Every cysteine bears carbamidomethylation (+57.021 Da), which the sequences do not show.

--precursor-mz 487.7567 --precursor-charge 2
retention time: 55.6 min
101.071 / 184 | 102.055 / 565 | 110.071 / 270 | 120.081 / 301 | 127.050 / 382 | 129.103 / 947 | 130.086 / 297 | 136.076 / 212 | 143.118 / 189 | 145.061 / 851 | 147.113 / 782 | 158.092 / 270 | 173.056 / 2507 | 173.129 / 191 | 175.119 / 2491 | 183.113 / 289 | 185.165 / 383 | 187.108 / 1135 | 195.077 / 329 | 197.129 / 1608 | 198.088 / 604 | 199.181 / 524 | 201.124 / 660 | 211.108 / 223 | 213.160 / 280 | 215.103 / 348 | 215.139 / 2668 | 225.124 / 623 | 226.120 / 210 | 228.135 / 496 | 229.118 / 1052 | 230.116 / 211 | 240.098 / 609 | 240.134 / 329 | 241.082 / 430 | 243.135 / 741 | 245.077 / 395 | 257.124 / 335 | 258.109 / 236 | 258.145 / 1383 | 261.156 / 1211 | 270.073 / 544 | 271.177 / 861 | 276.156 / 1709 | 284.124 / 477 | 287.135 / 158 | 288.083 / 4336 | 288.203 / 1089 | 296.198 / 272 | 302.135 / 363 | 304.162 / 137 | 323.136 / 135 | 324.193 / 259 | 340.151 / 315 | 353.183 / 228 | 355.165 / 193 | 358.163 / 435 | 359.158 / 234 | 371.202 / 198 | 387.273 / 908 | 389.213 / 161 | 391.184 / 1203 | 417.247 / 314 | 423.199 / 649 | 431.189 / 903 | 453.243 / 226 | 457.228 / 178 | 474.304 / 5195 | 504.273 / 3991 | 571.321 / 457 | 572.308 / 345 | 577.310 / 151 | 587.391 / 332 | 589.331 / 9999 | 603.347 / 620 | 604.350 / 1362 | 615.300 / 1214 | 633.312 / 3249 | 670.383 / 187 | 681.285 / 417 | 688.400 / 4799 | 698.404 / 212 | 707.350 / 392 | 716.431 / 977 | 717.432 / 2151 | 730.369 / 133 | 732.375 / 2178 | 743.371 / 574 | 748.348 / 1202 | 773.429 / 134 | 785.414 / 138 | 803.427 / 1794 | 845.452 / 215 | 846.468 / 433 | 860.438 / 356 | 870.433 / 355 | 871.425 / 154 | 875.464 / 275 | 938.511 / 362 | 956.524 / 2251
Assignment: ELVELDEK [secure, 99%]
Mods: none; Molecular formula: C42H71N9O17; Matched intensity: 26%; Bonds covered: 7 of 7; Precursor neutral mass: 973.499 Da; Stretches of unproven order: none
Peak labels: {"102.06": "a1", "129.10": "y1-H2O", "130.09": "y1-NH3", "147.11": "y1", "215.14": "a2", "225.12": "b2-H2O", "243.14": "b2", "258.15": "y2-H2O", "276.16": "y2", "324.19": "b3-H2O", "340.15": "int(ELD-H2O)", "358.16": "int(ELD)", "391.18": "y3", "453.24": "b4-H2O", "457.23": "int(VELD)", "504.27": "y4", "615.30": "y5-H2O", "633.31": "y5", "732.38": "y6", "845.45": "y7"}
Likely co-fragmented peptide: DGDVDSVLR, charge 2, m/z 488.24; its peaks: b2 173.06, y1 175.12, b3 288.08, y2 288.20, y3 387.27, y4 474.30, y5 589.33, y6 688.40, y7 803.43

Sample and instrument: Conditions of this sample: organism: Cuerna striata; material: spermatostyles (pooled from several males); extract: SDS-PAGE gel slice, in-gel tryptic digest; fraction: gel slice 4. Protease used: trypsin. The instrument used was Orbitrap Fusion Lumos.